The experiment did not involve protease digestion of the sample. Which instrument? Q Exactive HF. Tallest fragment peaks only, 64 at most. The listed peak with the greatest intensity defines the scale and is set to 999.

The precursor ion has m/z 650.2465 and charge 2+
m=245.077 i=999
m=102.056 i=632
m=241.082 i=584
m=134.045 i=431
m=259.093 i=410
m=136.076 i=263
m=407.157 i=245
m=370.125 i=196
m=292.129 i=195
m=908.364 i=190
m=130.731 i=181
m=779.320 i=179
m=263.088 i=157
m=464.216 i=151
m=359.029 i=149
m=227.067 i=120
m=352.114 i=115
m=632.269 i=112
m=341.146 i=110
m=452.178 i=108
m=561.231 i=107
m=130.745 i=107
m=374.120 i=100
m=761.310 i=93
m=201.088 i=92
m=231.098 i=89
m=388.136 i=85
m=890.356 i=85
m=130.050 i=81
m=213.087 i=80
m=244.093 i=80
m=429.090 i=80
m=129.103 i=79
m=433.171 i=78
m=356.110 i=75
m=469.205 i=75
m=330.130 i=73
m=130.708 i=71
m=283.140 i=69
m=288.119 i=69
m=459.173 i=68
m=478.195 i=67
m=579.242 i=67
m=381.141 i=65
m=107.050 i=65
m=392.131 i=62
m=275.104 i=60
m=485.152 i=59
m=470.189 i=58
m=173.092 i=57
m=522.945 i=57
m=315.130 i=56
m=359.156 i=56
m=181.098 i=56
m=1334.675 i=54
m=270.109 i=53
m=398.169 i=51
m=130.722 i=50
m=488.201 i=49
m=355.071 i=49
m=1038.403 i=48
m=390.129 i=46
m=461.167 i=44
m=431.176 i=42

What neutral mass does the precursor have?
The m/z less the proton mass (1.00728), all multiplied by 2, is 1298.478 Da.

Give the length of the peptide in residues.
Its length is 11 residues.

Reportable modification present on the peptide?
No, nothing to report.

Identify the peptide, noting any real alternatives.
YQDATAEEEED
Match confidence: 0.99

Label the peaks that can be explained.
| m/z | ion |
|---|---|
| 134.045 | y_1 |
| 263.088 | y_2 |
| 392.131 | y_3 |
| 292.129 | b_2 |
| 407.157 | b_3 |
| 478.195 | b_4 |
| 579.242 | b_5 |
| 779.320 | b_7 |
| 908.364 | b_8 |
| 245.077 | y_2-H2O |
| 374.120 | y_3-H2O |
| 275.104 | b_2-NH3 |
| 390.129 | b_3-NH3 |
| 461.167 | b_4-NH3 |
| 561.231 | b_5-H2O |
| 632.269 | b_6-H2O |
| 761.310 | b_7-H2O |
| 890.356 | b_8-H2O |
| 173.092 | int(AT) |
| 201.088 | int(AE) |
| 231.098 | int(EE-CO) |
| 241.082 | int(EE-H2O) |
| 244.093 | int(QD) |
| 259.093 | int(EE) |
| 270.109 | int(DAT-H2O) |
| 288.119 | int(DAT) |
| 315.130 | int(QDA) |
| 330.130 | int(AEE) |
| 359.156 | int(DATA) |
| 370.125 | int(EEE-H2O) |
| 388.136 | int(EEE) |
| 431.176 | int(TAEE) |
| 459.173 | int(AEEE) |
| 102.056 | imm. E |
| 136.076 | imm. Y |

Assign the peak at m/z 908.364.
m/z 908.364 represents b_8, namely the first 8 residues (YQDATAEE), charge 1+.